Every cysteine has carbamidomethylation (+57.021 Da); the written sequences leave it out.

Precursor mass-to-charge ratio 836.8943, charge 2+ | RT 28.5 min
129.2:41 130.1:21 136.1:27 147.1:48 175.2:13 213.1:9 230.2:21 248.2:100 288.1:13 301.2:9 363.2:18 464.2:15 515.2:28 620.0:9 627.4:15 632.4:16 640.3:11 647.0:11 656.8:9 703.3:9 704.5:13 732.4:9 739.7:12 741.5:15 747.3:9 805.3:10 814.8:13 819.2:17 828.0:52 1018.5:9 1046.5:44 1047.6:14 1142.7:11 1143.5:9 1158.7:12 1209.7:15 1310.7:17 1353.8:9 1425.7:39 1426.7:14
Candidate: AGTERPFTGEYTDTK (almost certain, 99%)
Mods: none
Share of listed intensity explained: 69%
Bonds covered: 7 of 14
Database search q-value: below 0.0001
Source protein: peptide-methionine (R)-S-oxide reductase (MSMEI_2715, I7FK99)
Taxon: Mycolicibacterium smegmatis
Precursor neutral mass: 1671.774 Da
Order taken from the database: A1-T3, E4-R5, P6-E10
Ion assignments:
* 248.2 = y2
* 828.0 = parent-H2O²⁺
* 147.1 = y1
* 1046.5 = b10
* 129.2 = b2 or y1-H2O
* 1425.7 = b13
* 515.2 = b5
* 136.1 = imm(Y)
* 230.2 = b3
* 363.2 = y3
* 1310.7 = b12
* 1209.7 = b11
* 464.2 = y4
* 627.4 = y5
* 741.5 = b7-H2O
* 1047.6 = b10+i
* 1158.7 = y10
* 213.1 = b3-NH3
* 1018.5 = a10

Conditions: The analysed material came from Mycolicibacterium smegmatis. Experimental condition: material: whole cells; medium: Middlebrook 7H9; time: mid-exponential phase (OD600 0.8); genotype: wild type. Protein cleavage by trypsin. Acquisition instrument: Orbitrap Fusion. Fragment m/z values are accurate only to about 0.5.